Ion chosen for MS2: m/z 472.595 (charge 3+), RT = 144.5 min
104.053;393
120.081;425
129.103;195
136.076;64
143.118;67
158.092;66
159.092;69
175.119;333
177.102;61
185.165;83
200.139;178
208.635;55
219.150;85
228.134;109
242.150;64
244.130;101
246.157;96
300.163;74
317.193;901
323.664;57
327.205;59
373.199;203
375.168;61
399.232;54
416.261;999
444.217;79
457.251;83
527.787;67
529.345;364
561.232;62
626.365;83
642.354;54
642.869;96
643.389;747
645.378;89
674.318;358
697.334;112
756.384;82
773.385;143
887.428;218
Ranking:
  MN[Deamidated]KADLVNLVAAR, probability 98%
Formula: C60H106N18O19S | Neutral mass: 1414.763 Da
Annotated peaks:
m/z 104.053: immonium M
m/z 158.092: y1-NH3
m/z 175.119: y1
m/z 200.139: int. KA
m/z 208.635: y4++
m/z 228.134: int. NL
m/z 242.150: int. VAA
m/z 244.130: int. N[Deamidated]K
m/z 246.157: y2
m/z 300.163: y3-NH3
m/z 317.193: y3
m/z 327.205: int. LVN
m/z 375.168: b3
m/z 399.232: y4-NH3
m/z 416.261: y4
m/z 444.217: b8++
m/z 529.345: y5
m/z 561.232: b5
m/z 626.365: y6-NH3
m/z 642.869: y12++
m/z 643.389: y6
m/z 674.318: b6
m/z 773.385: b7
m/z 887.428: b8

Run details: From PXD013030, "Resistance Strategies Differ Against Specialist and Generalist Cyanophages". Conditions of this sample: organism: Synechococcus; treatment: cyanophage infection. Digestion enzyme: trypsin. The fragmentation method was HCD, and the measurements were made on Q Exactive.